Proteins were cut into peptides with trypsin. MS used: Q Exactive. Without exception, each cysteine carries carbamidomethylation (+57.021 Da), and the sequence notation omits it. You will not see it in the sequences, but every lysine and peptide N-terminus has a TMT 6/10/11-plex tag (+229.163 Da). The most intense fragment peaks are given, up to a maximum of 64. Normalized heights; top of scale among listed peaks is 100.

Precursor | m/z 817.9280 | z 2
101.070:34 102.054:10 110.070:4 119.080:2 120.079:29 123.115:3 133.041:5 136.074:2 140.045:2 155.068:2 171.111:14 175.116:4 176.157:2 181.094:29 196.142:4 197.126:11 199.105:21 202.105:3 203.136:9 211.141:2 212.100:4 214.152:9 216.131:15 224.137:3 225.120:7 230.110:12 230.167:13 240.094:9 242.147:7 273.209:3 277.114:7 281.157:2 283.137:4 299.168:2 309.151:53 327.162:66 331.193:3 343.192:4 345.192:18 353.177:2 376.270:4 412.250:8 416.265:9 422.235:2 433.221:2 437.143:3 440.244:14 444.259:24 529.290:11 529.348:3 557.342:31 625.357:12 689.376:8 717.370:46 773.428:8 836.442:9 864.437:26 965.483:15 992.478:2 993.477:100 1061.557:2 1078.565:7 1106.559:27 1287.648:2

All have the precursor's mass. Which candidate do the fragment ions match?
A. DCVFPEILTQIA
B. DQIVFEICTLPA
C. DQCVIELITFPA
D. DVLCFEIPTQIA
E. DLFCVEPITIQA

Option D, DVLCFEIPTQIA. The b and y ion matches total 3 for A, 1 for B, 1 for C, 10 for D and 4 for E.

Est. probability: 0.90
Identified fragments:
  101.07 imm(Q)
  102.05 imm(E)
  120.08 imm(F)
  133.04 imm(C(cam))
  171.11 int PT-28
  181.09 int PT-18
  199.11 int PT
  203.14 y2
  211.14 int IP
  212.10 int TQ-18
  214.15 int QI-28
  230.11 int TQ
  230.17 tag ion
  242.15 int QI
  277.11 int FE
  309.15 int PTQ-18
  327.16 int PTQ
  331.19 y3
  343.19 int TQI
  345.19 b1
  416.27 a2
  437.14 int CFE
  440.24 int IPTQ
  444.26 b2
  529.29 y5
  529.35 a3
  557.34 b3
  689.38 a4
  717.37 b4
  836.44 a5
  864.44 b5
  965.48 a6
  993.48 b6
  1078.57 a7
  1106.56 b7